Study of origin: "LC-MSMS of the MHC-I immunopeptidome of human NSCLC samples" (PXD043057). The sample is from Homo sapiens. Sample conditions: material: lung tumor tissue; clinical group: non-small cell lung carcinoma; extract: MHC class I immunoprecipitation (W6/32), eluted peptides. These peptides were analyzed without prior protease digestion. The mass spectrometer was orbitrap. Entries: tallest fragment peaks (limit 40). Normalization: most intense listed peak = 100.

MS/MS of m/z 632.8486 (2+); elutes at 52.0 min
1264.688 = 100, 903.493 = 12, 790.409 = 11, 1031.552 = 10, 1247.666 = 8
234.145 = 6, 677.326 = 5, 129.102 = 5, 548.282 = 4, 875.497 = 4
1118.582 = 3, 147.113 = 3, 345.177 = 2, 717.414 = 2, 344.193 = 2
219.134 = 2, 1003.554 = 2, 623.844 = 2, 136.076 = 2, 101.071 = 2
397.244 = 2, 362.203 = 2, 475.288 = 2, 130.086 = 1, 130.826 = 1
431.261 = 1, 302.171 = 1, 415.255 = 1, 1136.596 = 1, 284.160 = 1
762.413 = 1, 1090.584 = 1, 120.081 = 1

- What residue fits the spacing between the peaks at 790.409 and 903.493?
  Gap: 113.084 | Match: leucine or isoleucine (L/I) | Residue mass: 113.084

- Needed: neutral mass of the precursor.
  Mass (neutral) 1263.683 Da, computed as (m/z − 1.00728) × 2.

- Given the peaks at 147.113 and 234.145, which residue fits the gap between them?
  Observed difference: 87.032. Matching residue: serine (S). Residue mass: 87.032.

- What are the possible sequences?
  RIYDEILQSK (high)

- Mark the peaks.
  imm(Q)	101.071
y1-H2O	129.102
y1-NH3	130.086
imm(Y)	136.076
y1	147.113
y2	234.145
y3-H2O	344.193
y3-NH3	345.177
y3	362.203
y4	475.288
b4	548.282
prec-H2O++	623.844
b5	677.326
y6	717.414
a6	762.413
b6	790.409
a7	875.497
b7	903.493
a8	1003.554
b8	1031.552
y9-H2O	1090.584
b9	1118.582
prec	1264.688

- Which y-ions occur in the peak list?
  y1, y2, y3, y4 and y6.